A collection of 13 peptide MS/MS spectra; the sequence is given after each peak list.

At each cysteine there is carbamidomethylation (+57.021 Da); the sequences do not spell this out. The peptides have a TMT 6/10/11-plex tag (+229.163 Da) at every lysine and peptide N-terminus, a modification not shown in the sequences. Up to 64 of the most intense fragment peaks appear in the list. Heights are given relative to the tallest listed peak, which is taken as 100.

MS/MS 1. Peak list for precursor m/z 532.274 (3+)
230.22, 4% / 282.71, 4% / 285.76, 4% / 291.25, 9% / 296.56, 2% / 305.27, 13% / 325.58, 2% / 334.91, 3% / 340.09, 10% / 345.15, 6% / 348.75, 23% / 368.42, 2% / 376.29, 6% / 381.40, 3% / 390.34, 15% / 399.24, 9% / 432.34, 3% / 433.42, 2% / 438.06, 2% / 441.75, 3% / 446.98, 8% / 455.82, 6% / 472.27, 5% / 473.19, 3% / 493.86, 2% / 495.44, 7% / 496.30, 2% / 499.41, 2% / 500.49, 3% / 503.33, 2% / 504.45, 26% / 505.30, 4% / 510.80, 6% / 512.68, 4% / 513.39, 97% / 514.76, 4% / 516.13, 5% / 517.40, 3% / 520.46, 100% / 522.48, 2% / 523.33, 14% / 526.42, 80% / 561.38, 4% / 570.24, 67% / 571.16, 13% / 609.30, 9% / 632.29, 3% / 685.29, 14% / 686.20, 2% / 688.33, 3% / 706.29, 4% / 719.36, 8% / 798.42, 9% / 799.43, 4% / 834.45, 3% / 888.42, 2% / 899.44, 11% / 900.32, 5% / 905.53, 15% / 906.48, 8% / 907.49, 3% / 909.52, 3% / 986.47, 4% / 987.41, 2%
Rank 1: QNHSTLDPNSPR (prob. 99%)
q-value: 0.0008
Interpreted peaks:
| m/z | ion |
|---|---|
| 305.27 | b_3 2+ |
| 348.75 | b_4 2+ |
| 399.24 | b_5 2+ |
| 446.98 | b_6-H2O 2+ |
| 455.82 | b_6 2+ |
| 472.27 | b_2 |
| 493.86 | y_9 2+ |
| 504.45 | b_7-H2O 2+ |
| 513.39 | b_7 2+ |
| 526.42 | precursor-H2O 3+ |
| 570.24 | y_5 |
| 571.16 | y_5 13C |
| 609.30 | b_3 |
| 685.29 | y_6 |
| 686.20 | y_6 13C |
| 798.42 | y_7 |
| 799.43 | y_7 13C |
| 899.44 | y_8 |
| 900.32 | y_8 13C |
| 986.47 | y_9 |
| 987.41 | y_9 13C |

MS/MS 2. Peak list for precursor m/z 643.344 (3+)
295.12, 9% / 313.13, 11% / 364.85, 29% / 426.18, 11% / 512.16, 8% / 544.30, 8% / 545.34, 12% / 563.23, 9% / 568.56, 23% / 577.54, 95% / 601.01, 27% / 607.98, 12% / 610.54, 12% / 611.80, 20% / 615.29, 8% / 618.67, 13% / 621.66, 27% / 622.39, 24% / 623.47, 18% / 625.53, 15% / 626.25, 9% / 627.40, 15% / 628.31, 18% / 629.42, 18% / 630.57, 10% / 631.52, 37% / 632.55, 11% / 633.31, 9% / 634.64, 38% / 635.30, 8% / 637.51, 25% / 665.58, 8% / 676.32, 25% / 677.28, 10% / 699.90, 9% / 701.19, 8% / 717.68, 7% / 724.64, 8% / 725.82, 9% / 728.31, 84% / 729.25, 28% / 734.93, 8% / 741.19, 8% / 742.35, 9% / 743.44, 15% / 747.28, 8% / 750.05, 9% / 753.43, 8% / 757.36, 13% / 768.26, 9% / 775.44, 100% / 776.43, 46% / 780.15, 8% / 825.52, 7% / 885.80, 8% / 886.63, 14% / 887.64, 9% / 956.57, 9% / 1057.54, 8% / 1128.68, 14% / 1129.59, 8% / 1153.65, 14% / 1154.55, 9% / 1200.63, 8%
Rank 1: FADIVPTNIPHMTSR (prob. 99%)
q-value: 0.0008
Interpreted peaks:
| m/z | ion |
|---|---|
| 364.85 | y_6 2+ |
| 544.30 | b_8 2+ |
| 545.34 | b_3-H2O |
| 563.23 | b_3 |
| 577.54 | y_10 2+ |
| 601.01 | b_9 2+ |
| 631.52 | y_5 |
| 632.55 | y_5 13C |
| 637.51 | precursor-H2O 3+ |
| 676.32 | b_4 |
| 677.28 | b_4 13C |
| 728.31 | y_6 |
| 729.25 | y_6 13C |
| 741.19 | y_13 2+ |
| 757.36 | b_5-H2O |
| 775.44 | b_5 |
| 1153.65 | y_10 |
| 1154.55 | y_10 13C |
| 1200.63 | b_9 |

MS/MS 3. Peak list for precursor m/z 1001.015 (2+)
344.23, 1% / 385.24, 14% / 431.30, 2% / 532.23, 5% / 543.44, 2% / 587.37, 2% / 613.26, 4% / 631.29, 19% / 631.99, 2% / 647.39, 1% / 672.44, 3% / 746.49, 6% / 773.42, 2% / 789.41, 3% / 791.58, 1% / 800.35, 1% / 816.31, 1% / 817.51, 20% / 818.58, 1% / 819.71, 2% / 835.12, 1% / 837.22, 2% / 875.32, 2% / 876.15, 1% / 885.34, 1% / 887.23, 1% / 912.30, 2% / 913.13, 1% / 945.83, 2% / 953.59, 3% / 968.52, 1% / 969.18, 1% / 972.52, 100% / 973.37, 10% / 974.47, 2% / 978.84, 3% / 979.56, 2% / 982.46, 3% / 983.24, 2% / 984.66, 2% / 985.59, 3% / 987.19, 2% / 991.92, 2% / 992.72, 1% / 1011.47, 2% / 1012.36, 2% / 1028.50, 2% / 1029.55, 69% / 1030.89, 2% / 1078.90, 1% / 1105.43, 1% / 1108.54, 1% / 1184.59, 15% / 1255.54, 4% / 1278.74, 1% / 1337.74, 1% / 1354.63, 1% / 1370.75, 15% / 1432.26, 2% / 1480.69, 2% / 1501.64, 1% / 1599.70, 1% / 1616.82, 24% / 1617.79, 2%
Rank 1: NSTVWPDPEVFDPLR (prob. 99%)
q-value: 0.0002 | Protein match: Cytochrome P450 4B1 (Cyp4b1, P15129) | Organism: Rattus norvegicus
Interpreted peaks:
| m/z | ion |
|---|---|
| 385.24 | y_3 |
| 532.23 | b_3 |
| 613.26 | b_4-H2O |
| 631.29 | b_4 |
| 746.49 | y_6 |
| 789.41 | a_5 |
| 817.51 | b_5 |
| 818.58 | b_5 13C |
| 875.32 | y_7 |
| 876.15 | y_7 13C |
| 972.52 | y_8 |
| 973.37 | y_8 13C |
| 1029.55 | b_7 |
| 1184.59 | y_10 |
| 1255.54 | b_9 |
| 1370.75 | y_11 |
| 1616.82 | b_12 |
| 1617.79 | b_12 13C |

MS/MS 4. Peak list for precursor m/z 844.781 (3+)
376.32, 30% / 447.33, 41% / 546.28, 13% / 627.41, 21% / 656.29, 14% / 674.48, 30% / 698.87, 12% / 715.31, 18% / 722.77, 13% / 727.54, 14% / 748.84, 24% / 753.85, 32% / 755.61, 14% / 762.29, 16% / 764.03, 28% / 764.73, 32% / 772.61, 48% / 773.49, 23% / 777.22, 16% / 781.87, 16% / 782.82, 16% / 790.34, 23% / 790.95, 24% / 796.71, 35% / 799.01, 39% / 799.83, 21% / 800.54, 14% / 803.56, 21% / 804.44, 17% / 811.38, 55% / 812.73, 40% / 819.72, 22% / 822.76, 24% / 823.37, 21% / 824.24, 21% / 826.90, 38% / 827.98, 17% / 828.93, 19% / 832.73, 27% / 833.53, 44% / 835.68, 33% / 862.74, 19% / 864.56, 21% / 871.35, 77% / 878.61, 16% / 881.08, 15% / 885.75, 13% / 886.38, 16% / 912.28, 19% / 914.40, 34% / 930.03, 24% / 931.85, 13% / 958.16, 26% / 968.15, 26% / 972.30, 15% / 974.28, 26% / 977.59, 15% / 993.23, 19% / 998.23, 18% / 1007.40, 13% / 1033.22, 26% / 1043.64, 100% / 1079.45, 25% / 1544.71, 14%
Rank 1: VCLIGCGFSTGYGSAVQVAK (prob. 99%)
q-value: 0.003
Interpreted peaks:
| m/z | ion |
|---|---|
| 376.32 | y_1 |
| 447.33 | y_2 |
| 546.28 | y_3 |
| 674.48 | y_4 |
| 698.87 | y_12 2+ |
| 715.31 | b_4 |
| 772.61 | y_13 2+ or b_5 |
| 871.35 | b_15-H2O 2+ |
| 881.08 | y_15 2+ |
| 930.03 | b_16 2+ |
| 931.85 | y_7 |
| 1043.64 | b_18 2+ |
| 1079.45 | b_19 2+ |
| 1544.71 | b_12 |

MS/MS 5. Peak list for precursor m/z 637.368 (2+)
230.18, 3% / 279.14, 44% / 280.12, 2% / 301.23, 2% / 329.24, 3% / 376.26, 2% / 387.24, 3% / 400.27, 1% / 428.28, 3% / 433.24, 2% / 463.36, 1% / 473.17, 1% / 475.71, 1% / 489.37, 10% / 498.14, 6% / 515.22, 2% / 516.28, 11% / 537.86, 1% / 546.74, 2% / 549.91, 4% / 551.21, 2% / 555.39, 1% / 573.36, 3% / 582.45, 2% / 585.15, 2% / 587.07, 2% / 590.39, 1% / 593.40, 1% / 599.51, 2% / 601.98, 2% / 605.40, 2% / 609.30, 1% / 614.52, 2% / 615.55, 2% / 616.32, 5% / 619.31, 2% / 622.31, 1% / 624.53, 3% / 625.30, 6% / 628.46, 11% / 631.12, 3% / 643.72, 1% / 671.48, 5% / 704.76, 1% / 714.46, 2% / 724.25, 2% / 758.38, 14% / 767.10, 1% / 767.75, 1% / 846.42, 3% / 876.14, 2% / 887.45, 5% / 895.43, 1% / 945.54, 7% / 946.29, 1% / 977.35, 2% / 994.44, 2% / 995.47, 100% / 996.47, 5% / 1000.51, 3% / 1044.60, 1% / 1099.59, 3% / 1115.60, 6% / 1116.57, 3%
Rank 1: VVSQDEIVR (prob. 99%)
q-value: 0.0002
Interpreted peaks:
| m/z | ion |
|---|---|
| 301.23 | a_1 |
| 329.24 | b_1 |
| 387.24 | y_3 |
| 428.28 | b_2 |
| 516.28 | y_4 |
| 625.30 | b_4-H2O |
| 628.46 | precursor-H2O 2+ |
| 758.38 | b_5 |
| 846.42 | y_7 |
| 887.45 | b_6 |
| 945.54 | y_8 |
| 1000.51 | b_7 |
| 1099.59 | b_8 |

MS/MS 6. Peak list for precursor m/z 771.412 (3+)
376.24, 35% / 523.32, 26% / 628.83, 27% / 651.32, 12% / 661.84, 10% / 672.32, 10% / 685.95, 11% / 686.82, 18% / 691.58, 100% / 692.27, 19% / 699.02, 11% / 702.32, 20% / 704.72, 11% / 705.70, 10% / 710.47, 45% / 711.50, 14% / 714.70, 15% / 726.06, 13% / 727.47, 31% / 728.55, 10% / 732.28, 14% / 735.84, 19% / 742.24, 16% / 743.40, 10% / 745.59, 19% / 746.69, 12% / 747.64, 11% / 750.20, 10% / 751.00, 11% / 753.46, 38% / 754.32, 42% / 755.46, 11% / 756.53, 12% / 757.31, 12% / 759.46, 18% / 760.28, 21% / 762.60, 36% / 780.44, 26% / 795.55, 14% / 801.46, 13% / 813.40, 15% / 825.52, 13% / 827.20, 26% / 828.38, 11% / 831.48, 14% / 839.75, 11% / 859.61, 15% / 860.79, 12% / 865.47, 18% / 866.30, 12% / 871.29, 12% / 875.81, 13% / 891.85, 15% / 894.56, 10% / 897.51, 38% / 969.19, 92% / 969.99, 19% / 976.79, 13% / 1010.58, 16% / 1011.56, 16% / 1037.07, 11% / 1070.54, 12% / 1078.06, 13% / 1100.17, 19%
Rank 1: M(ox)LPDPGTLGEYIEQFK (prob. 90%)
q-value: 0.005
Interpreted peaks:
| m/z | ion |
|---|---|
| 376.24 | y_1 |
| 523.32 | y_2 |
| 628.83 | b_10 2+ |
| 651.32 | y_3 |
| 702.32 | b_4 |
| 710.47 | b_11 2+ |
| 757.31 | y_11 2+ |
| 780.44 | y_4 |
| 831.48 | b_13 2+ |
| 969.19 | b_15 2+ |
| 1070.54 | b_8 |

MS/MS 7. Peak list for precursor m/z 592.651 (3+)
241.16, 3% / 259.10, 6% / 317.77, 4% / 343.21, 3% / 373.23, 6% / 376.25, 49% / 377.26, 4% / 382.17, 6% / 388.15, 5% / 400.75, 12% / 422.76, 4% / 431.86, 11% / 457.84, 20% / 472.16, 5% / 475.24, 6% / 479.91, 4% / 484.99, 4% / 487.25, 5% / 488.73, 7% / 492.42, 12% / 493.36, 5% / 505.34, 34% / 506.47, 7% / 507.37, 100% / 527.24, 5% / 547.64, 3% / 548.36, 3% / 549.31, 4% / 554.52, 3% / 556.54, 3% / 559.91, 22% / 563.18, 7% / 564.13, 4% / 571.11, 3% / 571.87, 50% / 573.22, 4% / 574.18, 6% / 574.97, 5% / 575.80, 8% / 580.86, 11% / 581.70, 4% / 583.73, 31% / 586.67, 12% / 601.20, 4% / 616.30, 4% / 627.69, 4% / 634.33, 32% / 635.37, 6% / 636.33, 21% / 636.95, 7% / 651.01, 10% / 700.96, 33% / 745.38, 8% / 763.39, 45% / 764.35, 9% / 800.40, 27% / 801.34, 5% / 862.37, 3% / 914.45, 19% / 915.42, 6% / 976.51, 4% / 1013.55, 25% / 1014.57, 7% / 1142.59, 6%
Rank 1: DIQDVNVEEEK (prob. 99%)
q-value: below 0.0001 | Protein match: Cytochrome b-245 chaperone 1 (Cybc1, Q6AYA6) | Organism: Rattus norvegicus
Interpreted peaks:
| m/z | ion |
|---|---|
| 317.77 | y_3 2+ |
| 376.25 | y_1 |
| 377.26 | y_1 13C |
| 382.17 | y_4 2+ |
| 400.75 | b_5 2+ |
| 431.86 | y_5 2+ |
| 457.84 | b_6 2+ |
| 487.25 | y_2-H2O |
| 488.73 | y_6 2+ |
| 505.34 | y_2 |
| 506.47 | y_2 13C |
| 507.37 | b_7 2+ |
| 571.87 | b_8 2+ |
| 586.67 | precursor-H2O 3+ |
| 616.30 | y_3-H2O |
| 634.33 | y_3 |
| 635.37 | y_3 13C |
| 636.33 | b_9 2+ |
| 651.01 | y_9-H2O 2+ |
| 700.96 | b_10 2+ |
| 745.38 | y_4-H2O |
| 763.39 | y_4 |
| 764.35 | y_4 13C |
| 800.40 | b_5 |
| 801.34 | b_5 13C |
| 862.37 | y_5 |
| 914.45 | b_6 |
| 915.42 | b_6 13C |
| 976.51 | y_6 |
| 1013.55 | b_7 |
| 1014.57 | b_7 13C |
| 1142.59 | b_8 |

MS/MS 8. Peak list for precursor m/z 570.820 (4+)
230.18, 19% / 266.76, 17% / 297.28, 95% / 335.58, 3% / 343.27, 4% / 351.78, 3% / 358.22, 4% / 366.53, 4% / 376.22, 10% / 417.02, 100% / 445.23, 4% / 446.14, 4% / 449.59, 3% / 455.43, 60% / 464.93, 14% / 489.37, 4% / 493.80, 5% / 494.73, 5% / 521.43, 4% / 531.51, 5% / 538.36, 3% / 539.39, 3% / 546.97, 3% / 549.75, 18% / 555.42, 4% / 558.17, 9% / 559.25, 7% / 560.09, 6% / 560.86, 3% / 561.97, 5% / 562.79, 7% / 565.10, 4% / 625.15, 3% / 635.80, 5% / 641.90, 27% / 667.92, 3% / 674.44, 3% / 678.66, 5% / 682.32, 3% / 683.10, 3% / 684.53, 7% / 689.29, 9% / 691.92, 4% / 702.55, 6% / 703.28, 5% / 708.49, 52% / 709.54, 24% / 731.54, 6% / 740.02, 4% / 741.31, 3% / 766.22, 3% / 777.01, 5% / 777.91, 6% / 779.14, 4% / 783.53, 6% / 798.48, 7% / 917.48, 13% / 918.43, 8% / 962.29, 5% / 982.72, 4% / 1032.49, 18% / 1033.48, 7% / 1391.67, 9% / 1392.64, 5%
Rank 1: QAEMLDDLMDKRK (prob. 99%)
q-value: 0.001 | Protein match: Adenylate kinase 2, mitochondrial (Ak2, P29410) | Organism: Rattus norvegicus
Interpreted peaks:
| m/z | ion |
|---|---|
| 266.76 | y_2 2+ |
| 376.22 | y_1 |
| 417.02 | y_6 3+ |
| 455.43 | y_7 3+ |
| 558.17 | b_3 |
| 641.90 | y_12 3+ |
| 682.32 | y_7 2+ |
| 689.29 | b_4 |
| 740.02 | y_8 2+ |
| 917.48 | b_6 |
| 918.43 | b_6 13C |
| 1032.49 | b_7 |
| 1033.48 | b_7 13C |
| 1391.67 | b_10 |
| 1392.64 | b_10 13C |

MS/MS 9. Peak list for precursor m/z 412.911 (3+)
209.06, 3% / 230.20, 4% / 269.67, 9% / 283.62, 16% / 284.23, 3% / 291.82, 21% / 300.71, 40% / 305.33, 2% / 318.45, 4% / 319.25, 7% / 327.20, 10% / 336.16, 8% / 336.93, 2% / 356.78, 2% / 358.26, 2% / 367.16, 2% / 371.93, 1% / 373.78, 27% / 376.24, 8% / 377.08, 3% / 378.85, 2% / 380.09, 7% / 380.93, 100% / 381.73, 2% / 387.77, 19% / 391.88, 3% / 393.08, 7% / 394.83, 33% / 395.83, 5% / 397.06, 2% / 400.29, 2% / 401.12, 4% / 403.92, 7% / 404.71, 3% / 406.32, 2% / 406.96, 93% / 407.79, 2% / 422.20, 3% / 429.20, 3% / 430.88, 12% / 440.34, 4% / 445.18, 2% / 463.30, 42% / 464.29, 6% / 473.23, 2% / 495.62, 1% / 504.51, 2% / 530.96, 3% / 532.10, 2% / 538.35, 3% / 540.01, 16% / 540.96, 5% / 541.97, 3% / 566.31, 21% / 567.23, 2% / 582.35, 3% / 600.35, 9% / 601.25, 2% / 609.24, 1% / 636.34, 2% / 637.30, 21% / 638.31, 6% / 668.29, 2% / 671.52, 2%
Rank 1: QAHAHSK (prob. 99%)
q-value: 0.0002 | Protein match: Cadherin-5 (Cdh5, F1M7E5) | Organism: Rattus norvegicus
Interpreted peaks:
| m/z | ion |
|---|---|
| 283.62 | b_3 2+ |
| 300.71 | y_3 2+ |
| 319.25 | b_4 2+ |
| 327.20 | y_4-H2O 2+ |
| 336.16 | y_4 2+ |
| 376.24 | y_1 |
| 377.08 | y_1 13C |
| 387.77 | b_5 2+ |
| 406.96 | precursor-H2O 3+ |
| 429.20 | b_2 |
| 440.34 | y_6 2+ |
| 463.30 | y_2 |
| 464.29 | y_2 13C |
| 538.35 | a_3 |
| 566.31 | b_3 |
| 567.23 | b_3 13C |
| 582.35 | y_3-H2O |
| 600.35 | y_3 |
| 601.25 | y_3 13C |
| 637.30 | b_4 |
| 638.31 | b_4 13C |

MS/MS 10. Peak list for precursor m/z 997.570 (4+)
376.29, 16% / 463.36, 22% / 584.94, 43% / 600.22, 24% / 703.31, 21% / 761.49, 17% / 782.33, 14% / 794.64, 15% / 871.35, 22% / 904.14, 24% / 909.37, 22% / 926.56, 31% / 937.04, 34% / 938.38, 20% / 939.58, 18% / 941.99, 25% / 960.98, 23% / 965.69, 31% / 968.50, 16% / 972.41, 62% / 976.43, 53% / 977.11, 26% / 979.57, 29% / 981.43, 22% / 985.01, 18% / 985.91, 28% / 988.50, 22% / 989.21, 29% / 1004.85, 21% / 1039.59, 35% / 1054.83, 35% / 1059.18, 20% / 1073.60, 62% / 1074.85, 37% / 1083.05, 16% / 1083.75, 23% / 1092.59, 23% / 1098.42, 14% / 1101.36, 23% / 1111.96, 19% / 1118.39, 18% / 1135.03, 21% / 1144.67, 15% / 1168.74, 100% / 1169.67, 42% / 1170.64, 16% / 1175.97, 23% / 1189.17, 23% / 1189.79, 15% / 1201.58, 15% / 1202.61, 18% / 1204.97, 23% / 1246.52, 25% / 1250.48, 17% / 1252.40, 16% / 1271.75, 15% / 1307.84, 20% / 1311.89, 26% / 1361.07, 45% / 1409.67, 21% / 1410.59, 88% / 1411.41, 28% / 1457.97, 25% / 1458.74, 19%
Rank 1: ALQLGTLFPPAEALKVGLVDEVVPEDQVHSK (prob. 99%)
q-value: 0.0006 | Protein match: Enoyl-CoA delta isomerase 1, mitochondrial (Eci1, P23965) | Organism: Rattus norvegicus
Interpreted peaks:
| m/z | ion |
|---|---|
| 376.29 | y_1 |
| 463.36 | y_2 |
| 584.94 | y_8 2+ |
| 600.22 | y_3 |
| 926.56 | b_7 |
| 972.41 | y_23 3+ |
| 1054.83 | b_16 2+ |
| 1059.18 | y_25 3+ |
| 1073.60 | b_8 |
| 1083.05 | b_17 2+ |
| 1168.74 | y_17 2+ or y_8 |
| 1175.97 | b_29 3+ |
| 1189.17 | b_19 2+ |
| 1204.97 | b_30 3+ |
| 1361.07 | y_21 2+ or b_22 2+ |
| 1410.59 | b_23 2+ |
| 1457.97 | y_23 2+ |

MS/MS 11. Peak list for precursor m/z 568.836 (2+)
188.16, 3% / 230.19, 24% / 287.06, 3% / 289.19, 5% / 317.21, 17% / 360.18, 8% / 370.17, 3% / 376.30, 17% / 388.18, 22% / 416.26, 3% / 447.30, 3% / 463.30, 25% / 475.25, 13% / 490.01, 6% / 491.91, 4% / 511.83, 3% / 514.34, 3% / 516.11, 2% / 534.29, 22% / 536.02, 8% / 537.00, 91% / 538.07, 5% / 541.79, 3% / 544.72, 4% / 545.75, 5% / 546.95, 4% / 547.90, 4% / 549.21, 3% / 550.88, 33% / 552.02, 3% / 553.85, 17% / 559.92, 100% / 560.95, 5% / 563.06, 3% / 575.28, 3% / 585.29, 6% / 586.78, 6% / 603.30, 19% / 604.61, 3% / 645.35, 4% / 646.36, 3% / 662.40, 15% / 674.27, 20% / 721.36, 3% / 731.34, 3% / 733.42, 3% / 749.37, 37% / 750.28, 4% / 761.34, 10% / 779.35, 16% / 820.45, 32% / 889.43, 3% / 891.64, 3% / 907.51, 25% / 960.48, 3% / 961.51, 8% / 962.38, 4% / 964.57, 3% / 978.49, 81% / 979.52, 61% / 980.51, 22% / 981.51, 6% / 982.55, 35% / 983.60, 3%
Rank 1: SASQASK (prob. 99%)
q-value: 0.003 | Protein match: Monocarboxylate transporter 2 (Slc16a7, Q63344) | Organism: Rattus norvegicus
Interpreted peaks:
| m/z | ion |
|---|---|
| 289.19 | a_1 |
| 317.21 | b_1 |
| 360.18 | a_2 |
| 370.17 | b_2-H2O |
| 376.30 | y_1 |
| 388.18 | b_2 |
| 447.30 | a_3 |
| 463.30 | y_2 |
| 475.25 | b_3 |
| 534.29 | y_3 |
| 559.92 | precursor-H2O 2+ |
| 575.28 | a_4 |
| 585.29 | b_4-H2O |
| 603.30 | b_4 |
| 645.35 | y_4-NH3 |
| 662.40 | y_4 |
| 674.27 | b_5 |
| 731.34 | y_5-H2O |
| 733.42 | a_6 |
| 749.37 | y_5 |
| 750.28 | y_5 13C |
| 761.34 | b_6 |
| 820.45 | y_6 |

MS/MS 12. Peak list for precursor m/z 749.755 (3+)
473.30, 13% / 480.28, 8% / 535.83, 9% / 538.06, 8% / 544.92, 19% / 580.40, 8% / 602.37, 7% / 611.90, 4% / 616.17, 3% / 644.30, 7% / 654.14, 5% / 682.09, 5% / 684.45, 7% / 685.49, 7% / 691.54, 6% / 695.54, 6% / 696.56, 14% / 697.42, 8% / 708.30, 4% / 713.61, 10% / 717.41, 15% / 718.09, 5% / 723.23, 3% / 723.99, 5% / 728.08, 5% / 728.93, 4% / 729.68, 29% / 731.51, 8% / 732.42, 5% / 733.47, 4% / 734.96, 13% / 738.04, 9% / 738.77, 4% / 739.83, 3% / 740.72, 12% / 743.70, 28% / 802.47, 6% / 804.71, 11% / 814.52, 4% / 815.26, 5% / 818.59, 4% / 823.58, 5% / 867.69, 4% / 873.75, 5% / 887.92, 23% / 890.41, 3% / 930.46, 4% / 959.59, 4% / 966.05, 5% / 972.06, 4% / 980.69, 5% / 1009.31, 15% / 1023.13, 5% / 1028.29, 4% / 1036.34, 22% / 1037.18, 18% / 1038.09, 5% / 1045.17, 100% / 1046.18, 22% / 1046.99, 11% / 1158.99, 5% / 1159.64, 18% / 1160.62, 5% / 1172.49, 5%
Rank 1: GKPSSEDEKEAGGLR (prob. 99%)
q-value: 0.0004 | Protein match: Zinc transporter SLC39A7 (Slc39a7, Q6MGB4) | Organism: Rattus norvegicus
Interpreted peaks:
| m/z | ion |
|---|---|
| 473.30 | y_5 |
| 480.28 | y_7 2+ |
| 544.92 | y_8 2+ |
| 580.40 | b_7 2+ |
| 644.30 | b_2 |
| 713.61 | a_3 |
| 802.47 | y_13 2+ |
| 823.58 | b_9 2+ |
| 887.92 | b_10 2+ |
| 959.59 | y_7 |
| 1159.64 | b_7 |
| 1160.62 | b_7 13C |

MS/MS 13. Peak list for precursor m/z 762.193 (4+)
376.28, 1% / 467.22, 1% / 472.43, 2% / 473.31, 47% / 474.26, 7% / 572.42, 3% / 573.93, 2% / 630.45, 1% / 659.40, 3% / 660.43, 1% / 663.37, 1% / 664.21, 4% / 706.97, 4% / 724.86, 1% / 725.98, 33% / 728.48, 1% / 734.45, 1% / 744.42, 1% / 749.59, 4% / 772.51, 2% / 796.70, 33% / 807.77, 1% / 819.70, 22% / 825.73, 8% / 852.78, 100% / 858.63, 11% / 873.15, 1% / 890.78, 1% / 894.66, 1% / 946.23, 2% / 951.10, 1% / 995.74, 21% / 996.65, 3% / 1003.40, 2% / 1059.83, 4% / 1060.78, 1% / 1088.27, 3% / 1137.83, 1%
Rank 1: AVLGMAAAADELLGQHLVQGVISVPK (prob. 90%)
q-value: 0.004 | Protein match: Glycerate kinase (Glyctk, Q0VGK3) | Organism: Rattus norvegicus
Interpreted peaks:
| m/z | ion |
|---|---|
| 473.31 | y_2 |
| 474.26 | y_2 13C |
| 572.42 | y_3 |
| 659.40 | y_4 |
| 660.43 | y_4 13C |
| 852.78 | y_14 2+ |
| 946.23 | b_17 2+ |
| 995.74 | b_18 2+ |
| 1059.83 | b_19 2+ |
| 1088.27 | b_20 2+ |

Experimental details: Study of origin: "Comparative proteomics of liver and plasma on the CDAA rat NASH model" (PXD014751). Sample: Rattus norvegicus. The protease here was trypsin. The instrument in this experiment was Orbitrap Fusion Lumos; ions were fragmented by CID. Fragments were measured at unit resolution, so match them within 0.5 m/z.